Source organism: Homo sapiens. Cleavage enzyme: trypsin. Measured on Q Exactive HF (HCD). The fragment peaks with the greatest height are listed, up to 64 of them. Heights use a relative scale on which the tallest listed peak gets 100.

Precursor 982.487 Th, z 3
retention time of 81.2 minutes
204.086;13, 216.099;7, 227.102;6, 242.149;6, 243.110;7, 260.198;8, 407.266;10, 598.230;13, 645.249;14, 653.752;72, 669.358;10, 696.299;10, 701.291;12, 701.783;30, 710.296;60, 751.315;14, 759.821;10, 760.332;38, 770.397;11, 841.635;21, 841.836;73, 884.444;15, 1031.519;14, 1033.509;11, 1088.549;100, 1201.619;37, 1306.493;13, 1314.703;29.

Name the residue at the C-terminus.
K (lysine).

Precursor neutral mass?
2944.439 Da, which is the difference m/z − 1.00728 multiplied by 3.

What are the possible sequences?
TASDDREC[Carbamidomethyl]ENQLVLLLGFNTFDFIK [near certain]

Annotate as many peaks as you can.
216.099 -> NT internal | 242.149 -> QL internal | 243.110 -> NQ internal | 260.198 -> y2 | 407.266 -> y3 | 645.249 -> b11-NH3++ | 653.752 -> b11++ | 669.358 -> y5 | 701.291 -> b12-H2O++ | 701.783 -> b12-NH3++ | 710.296 -> b12++ | 751.315 -> b13-NH3++ | 759.821 -> b13++ | 770.397 -> y6 | 884.444 -> y7 | 1031.519 -> y8 | 1088.549 -> y9 | 1201.619 -> y10 | 1306.493 -> b11 | 1314.703 -> y11